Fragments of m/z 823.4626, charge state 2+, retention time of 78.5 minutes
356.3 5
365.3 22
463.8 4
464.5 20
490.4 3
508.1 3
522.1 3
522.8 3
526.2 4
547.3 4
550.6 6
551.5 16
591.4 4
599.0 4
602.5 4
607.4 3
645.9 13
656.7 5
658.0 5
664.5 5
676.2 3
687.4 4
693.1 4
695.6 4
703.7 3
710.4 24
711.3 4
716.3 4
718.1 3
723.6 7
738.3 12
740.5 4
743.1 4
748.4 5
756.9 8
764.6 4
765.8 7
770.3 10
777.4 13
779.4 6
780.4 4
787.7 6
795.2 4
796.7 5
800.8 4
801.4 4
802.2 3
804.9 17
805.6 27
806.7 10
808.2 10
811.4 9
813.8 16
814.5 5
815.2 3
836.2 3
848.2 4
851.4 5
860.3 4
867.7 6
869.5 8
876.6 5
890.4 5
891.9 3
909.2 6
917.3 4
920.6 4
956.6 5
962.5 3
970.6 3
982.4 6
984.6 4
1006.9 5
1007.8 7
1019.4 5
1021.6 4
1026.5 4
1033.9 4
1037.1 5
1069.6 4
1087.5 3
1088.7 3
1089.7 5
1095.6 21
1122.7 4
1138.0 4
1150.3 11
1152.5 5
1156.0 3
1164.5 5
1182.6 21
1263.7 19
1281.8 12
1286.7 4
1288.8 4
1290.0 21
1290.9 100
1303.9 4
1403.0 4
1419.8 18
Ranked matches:
* LLEPADMVLLSVPDK(+6.02) (firm)
Monoisotopic mass: 1644.9104 Da
Precursor mass error: +0.2 ppm
Explained intensity: 44%
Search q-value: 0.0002
Measured neutral mass: 1644.911 Da
Peak identities: b(3) at 356.3, y(3) at 365.3, y(4) at 464.5, y(5) at 551.5, y(12)^2 at 645.9, y(6) at 664.5, y(13)^2 at 710.4, b(7) at 770.3, y(7) at 777.4, b(8)-18 at 851.4, b(8) at 869.5, y(8) at 876.6, b(9) at 982.4, b(10) at 1095.6, y(10) at 1122.7, b(11) at 1182.6, b(12)-18 at 1263.7, b(12) at 1281.8, y(12) at 1290.9, y(13) at 1419.8

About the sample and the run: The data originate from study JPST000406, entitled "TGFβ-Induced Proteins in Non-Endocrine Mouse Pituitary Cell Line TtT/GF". Sample: Mus musculus. Conditions of this sample: strain: TtT/GF; material: cultured cells; silac mix: vehicle (light) and TGFβ (heavy); fraction: fraction 2. The peptides come from proteins digested with trypsin. Instrument for these spectra: LTQ Orbitrap. Fragments were measured at unit resolution, so match them within 0.5 m/z.